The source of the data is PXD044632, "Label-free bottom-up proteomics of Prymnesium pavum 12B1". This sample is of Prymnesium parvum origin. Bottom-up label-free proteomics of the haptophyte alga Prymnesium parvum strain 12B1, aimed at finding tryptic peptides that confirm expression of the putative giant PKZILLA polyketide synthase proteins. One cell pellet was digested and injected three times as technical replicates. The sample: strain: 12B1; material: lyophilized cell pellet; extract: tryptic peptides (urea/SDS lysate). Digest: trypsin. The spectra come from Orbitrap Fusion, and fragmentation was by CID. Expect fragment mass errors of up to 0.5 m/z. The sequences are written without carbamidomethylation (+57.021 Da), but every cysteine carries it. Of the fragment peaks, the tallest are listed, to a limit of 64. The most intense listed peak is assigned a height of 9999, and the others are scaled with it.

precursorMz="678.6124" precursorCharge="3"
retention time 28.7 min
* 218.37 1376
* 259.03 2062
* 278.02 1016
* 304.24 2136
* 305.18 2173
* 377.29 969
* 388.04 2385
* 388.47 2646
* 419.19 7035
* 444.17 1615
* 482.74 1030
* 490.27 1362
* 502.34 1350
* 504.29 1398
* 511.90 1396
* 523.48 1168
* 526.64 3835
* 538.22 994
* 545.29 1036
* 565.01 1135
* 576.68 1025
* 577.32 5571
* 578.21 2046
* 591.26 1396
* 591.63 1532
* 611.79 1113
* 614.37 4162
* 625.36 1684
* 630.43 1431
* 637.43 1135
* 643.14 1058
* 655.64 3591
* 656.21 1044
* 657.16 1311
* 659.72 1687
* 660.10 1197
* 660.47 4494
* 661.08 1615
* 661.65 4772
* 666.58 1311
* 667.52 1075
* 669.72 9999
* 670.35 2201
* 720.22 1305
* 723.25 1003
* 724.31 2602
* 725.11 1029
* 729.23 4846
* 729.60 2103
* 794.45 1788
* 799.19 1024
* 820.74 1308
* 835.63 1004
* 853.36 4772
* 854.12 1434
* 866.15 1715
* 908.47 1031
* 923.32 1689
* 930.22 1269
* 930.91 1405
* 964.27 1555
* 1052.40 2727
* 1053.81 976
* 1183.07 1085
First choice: IANHSAAEEEEEM(ox)SADER
Est. probability: 0.99
Chemical formula: C79H124N24O37S; Calculated mass: 2032.8280 Da; Intensity explained: 37%; Cleavages seen: 10 of 17; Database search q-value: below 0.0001; Source protein: Cilia- and flagella-associated protein 36 (AB1Y20_014720, A0AB34IDY0); Residues: 131-148; Species: Prymnesium parvum; Order not fixed by the main ion series: I1-S5, A6-E8, E17-R18
Ion assignments:
| m/z | ion |
|---|---|
| 304.24 | y2 |
| 419.19 | y3 |
| 490.27 | y4 |
| 523.48 | b5 |
| 526.64 | b10^2+ |
| 577.32 | y5 |
| 578.21 | y5 M+1 |
| 591.63 | b11^2+ |
| 655.64 | b12^2+ |
| 724.31 | y6 |
| 729.23 | b13^2+ |
| 794.45 | b8 |
| 853.36 | y7 |
| 866.15 | b16^2+ |
| 923.32 | b9 |
| 1052.40 | b10 |